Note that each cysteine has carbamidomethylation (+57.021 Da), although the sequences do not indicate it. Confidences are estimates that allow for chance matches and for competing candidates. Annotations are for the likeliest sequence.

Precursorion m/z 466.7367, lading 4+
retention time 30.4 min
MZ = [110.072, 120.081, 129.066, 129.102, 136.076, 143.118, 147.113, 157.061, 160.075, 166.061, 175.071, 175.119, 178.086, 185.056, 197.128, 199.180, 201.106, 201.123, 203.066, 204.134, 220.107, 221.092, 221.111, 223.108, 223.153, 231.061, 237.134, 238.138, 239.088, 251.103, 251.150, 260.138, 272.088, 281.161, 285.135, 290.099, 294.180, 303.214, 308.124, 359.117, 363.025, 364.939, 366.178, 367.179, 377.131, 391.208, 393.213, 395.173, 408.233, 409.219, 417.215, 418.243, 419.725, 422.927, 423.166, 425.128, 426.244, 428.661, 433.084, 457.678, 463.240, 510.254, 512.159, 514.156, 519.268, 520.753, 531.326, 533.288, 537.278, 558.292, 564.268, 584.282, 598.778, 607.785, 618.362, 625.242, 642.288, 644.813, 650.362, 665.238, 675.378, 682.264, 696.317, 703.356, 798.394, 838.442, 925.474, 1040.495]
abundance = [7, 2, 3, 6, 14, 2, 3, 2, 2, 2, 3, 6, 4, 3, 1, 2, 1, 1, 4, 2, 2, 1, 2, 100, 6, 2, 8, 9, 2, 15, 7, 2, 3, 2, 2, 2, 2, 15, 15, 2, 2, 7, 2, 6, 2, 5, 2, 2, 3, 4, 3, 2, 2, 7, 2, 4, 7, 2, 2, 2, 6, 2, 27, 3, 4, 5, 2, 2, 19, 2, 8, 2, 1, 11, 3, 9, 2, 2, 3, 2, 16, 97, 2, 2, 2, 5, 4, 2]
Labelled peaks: y1 = 175.119, y2 = 303.214, y3 = 418.243, y4 = 531.326, y5 = 618.362, y6 = 675.378, y7 = 838.442, y7^2+ = 419.725, y8 = 925.474, y8^2+ = 463.240, y9 = 1040.495, y9^2+ = 520.753, y10^2+ = 564.268, y11^2+ = 607.785, b2 = 251.150, b4 = 409.219, b5 = 537.278, b6 = 650.362, y11-18^2+ = 598.778, b4-18 = 391.208, b5-18 = 519.268, b5-18^2+ = 260.138, a2 = 223.153, int. SSD-18 = 272.088, int. SSD = 290.099, int. SYG = 308.124, int. SSDS = 377.131, immonium H = 110.072, immonium Y = 136.076
Interpretation: HIGTQISSDSYGSIDKR (prob. 0.99)
Mods: none
Mass error: +2.9 ppm
Bonds covered: 14 of 16
From protein: Little elongation complex subunit 1 (ICE1, Q9Y2F5)
Position in protein: 186-202
Measured neutral mass: 1862.918 Da

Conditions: Organism: Homo sapiens. The proteins were cleaved with trypsin. Fragmented using HCD.